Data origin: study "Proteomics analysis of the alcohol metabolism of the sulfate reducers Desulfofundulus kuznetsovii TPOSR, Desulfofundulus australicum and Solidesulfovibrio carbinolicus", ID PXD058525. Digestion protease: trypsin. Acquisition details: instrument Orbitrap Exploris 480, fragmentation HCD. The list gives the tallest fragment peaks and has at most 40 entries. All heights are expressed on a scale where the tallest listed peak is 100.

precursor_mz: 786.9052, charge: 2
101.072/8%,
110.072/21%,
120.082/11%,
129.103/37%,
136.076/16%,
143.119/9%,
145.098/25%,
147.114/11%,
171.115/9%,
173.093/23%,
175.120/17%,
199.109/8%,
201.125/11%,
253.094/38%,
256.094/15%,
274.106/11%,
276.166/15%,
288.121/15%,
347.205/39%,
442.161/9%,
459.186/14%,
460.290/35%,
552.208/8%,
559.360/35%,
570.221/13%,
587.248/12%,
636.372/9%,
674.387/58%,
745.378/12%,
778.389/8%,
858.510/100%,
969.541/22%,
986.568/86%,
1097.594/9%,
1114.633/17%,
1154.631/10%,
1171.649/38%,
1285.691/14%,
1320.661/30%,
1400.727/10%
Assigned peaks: {"175.120": "y_1+", "276.166": "y_2+", "347.205": "y_3+", "460.290": "y_4+", "559.360": "y_5+", "674.387": "y_6+", "858.510": "y_8+", "986.568": "y_9+", "1114.633": "y_10+", "1171.649": "y_11+", "1285.691": "y_12+", "1400.727": "y_13+", "173.093": "b_2+", "288.121": "b_3+", "459.186": "b_5+", "587.248": "b_6+", "969.541": "y_9-NH3+", "1097.594": "y_10-NH3+", "1154.631": "y_11-NH3+", "442.161": "b_5-NH3+", "570.221": "b_6-NH3+", "145.098": "a_2+", "778.389": "p-NH3++", "101.072": "imm(Q)"}
Candidates, best first:
1) TADNGQQALDVLATR 99%
Chemical formula: C64H109N21O25
Intensity explained: 71%
Bond coverage: 12 of 14
Protein: histidine kinase (C3Y92_16535, A0A4V0YR68)
Stretches of unproven order: T1-A2, A8-L9